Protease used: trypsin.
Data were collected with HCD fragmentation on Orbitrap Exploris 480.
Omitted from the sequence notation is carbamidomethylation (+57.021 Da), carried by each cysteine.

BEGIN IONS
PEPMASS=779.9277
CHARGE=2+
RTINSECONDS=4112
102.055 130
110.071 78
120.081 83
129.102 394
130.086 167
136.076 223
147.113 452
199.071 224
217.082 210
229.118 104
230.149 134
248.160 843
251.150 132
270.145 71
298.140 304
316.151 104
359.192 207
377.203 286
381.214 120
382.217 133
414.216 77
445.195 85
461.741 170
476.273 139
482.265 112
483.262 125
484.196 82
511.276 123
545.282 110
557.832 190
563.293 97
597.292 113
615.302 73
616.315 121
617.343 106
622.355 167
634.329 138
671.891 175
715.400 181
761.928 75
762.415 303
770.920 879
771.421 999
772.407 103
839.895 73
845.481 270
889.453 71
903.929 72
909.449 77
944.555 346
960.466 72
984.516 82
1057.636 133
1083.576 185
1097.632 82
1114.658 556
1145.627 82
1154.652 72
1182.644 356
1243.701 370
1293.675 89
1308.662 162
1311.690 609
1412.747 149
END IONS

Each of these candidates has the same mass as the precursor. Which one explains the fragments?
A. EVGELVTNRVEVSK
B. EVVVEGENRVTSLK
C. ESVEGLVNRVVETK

Choose C, ESVEGLVNRVVETK. Matched b and y ions: 4 for A, 4 for B and 22 for C.

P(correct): 0.99
Fragment annotation: 102.055 a1 | 129.102 y1-H2O | 130.086 y1-NH3 | 147.113 y1 | 199.071 b2-H2O | 217.082 b2 | 229.118 internal-VE | 230.149 y2-H2O | 248.160 y2 | 298.140 b3-H2O | 316.151 b3 | 359.192 y3-H2O | 377.203 y3 | 445.195 b4 | 476.273 y4 | 557.832 y10 2+ | 597.292 b6-H2O | 615.302 b6 | 622.355 y11 2+ | 671.891 y12 2+ | 715.400 y13 2+ | 770.920 precursor-H2O 2+ | 771.421 precursor-NH3 2+ | 845.481 y7 | 944.555 y8 | 984.516 b9 | 1057.636 y9 | 1083.576 b10 | 1097.632 y10-NH3 | 1114.658 y10 | 1154.652 a11 | 1182.644 b11 | 1243.701 y11 | 1293.675 b12-H2O | 1311.690 b12 | 1412.747 b13